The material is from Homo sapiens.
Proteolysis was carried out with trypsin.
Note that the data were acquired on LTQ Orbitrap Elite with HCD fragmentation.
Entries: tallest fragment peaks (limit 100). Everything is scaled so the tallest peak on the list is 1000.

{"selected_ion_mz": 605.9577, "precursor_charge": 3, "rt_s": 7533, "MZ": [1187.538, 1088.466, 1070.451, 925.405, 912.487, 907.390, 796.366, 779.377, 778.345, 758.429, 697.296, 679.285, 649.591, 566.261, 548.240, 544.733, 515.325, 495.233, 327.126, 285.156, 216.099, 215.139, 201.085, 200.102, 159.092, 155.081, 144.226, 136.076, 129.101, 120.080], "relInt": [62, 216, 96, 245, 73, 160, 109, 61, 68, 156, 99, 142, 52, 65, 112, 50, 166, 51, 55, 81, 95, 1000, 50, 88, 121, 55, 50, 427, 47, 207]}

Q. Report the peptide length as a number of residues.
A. Peptide length = 16 residues.

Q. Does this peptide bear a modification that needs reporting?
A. No, there is none to report.

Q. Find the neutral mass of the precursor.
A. 1814.851 Da. Working: subtract the proton mass 1.00728 from the m/z, then multiply by 3.

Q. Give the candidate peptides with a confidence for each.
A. EALDHMVEYVAQNTPV
Confidence: near certain, 99%

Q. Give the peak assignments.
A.
136.08  imm. Y
200.10  int AQ
201.09  b2
215.14  y2
216.10  int NT
544.73  b9^2
548.24  b5-H2O
566.26  b5
679.29  b6-H2O
697.30  b6
778.35  b7-H2O
796.37  b7
907.39  b8-H2O
925.41  b8
1070.45  b9-H2O
1088.47  b9
1187.54  b10

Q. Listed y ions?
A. y2.

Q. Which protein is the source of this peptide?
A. Perilipin-3 (PLIN3, O60664), residues 399 to 414.